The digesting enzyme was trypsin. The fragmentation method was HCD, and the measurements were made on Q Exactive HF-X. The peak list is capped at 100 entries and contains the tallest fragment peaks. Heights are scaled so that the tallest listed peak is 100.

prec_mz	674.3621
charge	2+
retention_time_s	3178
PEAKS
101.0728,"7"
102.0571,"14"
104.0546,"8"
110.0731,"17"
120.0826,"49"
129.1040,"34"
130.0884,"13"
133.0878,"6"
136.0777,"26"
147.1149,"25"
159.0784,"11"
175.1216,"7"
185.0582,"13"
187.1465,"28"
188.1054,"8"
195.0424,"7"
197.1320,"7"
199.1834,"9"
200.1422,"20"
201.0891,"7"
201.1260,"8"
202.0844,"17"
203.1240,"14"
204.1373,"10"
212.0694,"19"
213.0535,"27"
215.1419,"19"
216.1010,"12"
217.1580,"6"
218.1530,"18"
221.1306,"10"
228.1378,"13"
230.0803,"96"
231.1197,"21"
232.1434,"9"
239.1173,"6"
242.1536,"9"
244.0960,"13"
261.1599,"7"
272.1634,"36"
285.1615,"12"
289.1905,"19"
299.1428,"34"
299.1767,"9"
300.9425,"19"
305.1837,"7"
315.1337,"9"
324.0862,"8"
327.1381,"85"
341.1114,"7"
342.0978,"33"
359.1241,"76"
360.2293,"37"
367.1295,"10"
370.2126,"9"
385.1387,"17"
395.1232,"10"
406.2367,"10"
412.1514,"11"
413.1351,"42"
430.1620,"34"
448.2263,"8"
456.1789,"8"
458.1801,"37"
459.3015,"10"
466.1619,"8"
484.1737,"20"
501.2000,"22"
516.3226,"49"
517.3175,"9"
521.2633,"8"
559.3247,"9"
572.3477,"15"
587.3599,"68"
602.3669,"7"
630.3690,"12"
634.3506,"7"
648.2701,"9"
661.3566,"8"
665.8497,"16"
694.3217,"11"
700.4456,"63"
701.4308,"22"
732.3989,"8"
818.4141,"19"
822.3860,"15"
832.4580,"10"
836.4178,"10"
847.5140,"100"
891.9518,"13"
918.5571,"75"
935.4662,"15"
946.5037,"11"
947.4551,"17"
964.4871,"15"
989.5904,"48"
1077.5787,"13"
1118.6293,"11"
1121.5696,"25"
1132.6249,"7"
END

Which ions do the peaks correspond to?
147.1149 y_1 +K | 218.1530 y_2 +A | 289.1905 y_3 +A | 360.2293 y_4 +A | 459.3015 y_5 +V | 516.3226 y_6 +G | 587.3599 y_7 +A | 700.4456 y_8 +L | 847.5140 y_9 +F | 918.5571 y_10 +A | 989.5904 y_11 +A | 1118.6293 y_12 +E | 230.0803 b_2 +DN | 359.1241 b_3 +E | 430.1620 b_4 +A | 501.2000 b_5 +A | 648.2701 b_6 +F | 129.1040 y_1-H2O | 130.0884 y_1-NH3 | 200.1422 y_2-H2O | 201.1260 y_2-NH3 | 272.1634 y_3-NH3 | 212.0694 b_2-H2O | 213.0535 b_2-NH3 | 341.1114 b_3-H2O | 342.0978 b_3-NH3 | 412.1514 b_4-H2O | 413.1351 b_4-NH3 | 484.1737 b_5-NH3 | 202.0844 a_2 | 665.8497 prec-NH3++ | 201.0891 internal EA | 216.1010 internal NE-CO | 242.1536 internal LAG | 244.0960 internal NE | 299.1767 internal AGVA | 315.1337 internal NEA | 102.0571 immonium E | 120.0826 immonium F

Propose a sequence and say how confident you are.
* DNEAAFLAGVAAAK (confidence 90%)
Probably mixed in: QVSVIQAFEDGR/2 at m/z 674.86, with 175.1216 y_1 | 228.1378 b_2 | 232.1434 y_2 | 694.3217 y_6 | 822.3860 y_7 | 935.4662 y_8 | 1121.5696 y_10